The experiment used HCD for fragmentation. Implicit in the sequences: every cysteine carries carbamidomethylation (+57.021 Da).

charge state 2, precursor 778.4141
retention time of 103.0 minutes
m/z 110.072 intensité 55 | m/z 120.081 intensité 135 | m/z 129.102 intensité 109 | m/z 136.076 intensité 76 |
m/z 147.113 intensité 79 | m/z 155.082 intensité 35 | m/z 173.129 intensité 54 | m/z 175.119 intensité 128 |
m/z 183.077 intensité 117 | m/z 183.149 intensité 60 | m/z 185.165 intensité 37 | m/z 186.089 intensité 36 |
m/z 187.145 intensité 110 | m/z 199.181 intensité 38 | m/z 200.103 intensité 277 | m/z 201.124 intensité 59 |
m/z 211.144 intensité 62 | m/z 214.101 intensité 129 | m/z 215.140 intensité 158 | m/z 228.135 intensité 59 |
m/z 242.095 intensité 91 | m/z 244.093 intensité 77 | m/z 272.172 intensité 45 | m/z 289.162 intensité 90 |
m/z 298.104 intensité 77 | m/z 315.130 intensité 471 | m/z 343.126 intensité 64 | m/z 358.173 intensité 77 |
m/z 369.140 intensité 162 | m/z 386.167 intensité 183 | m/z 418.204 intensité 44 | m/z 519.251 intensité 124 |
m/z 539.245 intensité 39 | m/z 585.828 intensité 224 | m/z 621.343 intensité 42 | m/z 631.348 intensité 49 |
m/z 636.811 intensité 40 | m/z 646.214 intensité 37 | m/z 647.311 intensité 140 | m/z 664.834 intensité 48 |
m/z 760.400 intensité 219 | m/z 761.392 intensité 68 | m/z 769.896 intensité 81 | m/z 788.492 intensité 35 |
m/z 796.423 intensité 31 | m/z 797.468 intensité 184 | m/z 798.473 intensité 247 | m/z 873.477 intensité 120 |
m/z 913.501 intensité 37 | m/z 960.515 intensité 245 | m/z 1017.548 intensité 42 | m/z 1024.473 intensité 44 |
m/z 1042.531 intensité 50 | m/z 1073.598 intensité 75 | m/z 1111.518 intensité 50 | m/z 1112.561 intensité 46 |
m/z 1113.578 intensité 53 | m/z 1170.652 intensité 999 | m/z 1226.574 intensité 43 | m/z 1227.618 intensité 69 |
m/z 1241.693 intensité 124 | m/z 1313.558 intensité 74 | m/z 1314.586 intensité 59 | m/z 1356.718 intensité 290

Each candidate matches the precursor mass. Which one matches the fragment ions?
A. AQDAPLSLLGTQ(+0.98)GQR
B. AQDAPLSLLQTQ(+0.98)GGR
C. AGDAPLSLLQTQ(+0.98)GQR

The answer is B, AQDAPLSLLQTQ(+0.98)GGR. Tally of matched b and y ions: 15 for A, 18 for B and 5 for C.

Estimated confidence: 99%
Labelled peaks:
- 173.129: int. LS-CO
- 175.119: y1
- 183.077: b2-NH3
- 183.149: int. PL-CO
- 200.103: b2
- 201.124: int. LS
- 211.144: int. PL
- 244.093: int. QD
- 289.162: y3
- 298.104: b3-NH3
- 315.130: b3
- 358.173: a4
- 369.140: b4-NH3
- 386.167: b4
- 418.204: y4
- 519.251: y5
- 585.828: y11^2
- 621.343: y12^2
- 647.311: y6
- 760.400: y7
- 769.896: parent-NH3^2
- 796.423: b8
- 873.477: y8
- 960.515: y9
- 1073.598: y10
- 1170.652: y11
- 1241.693: y12
- 1356.718: y13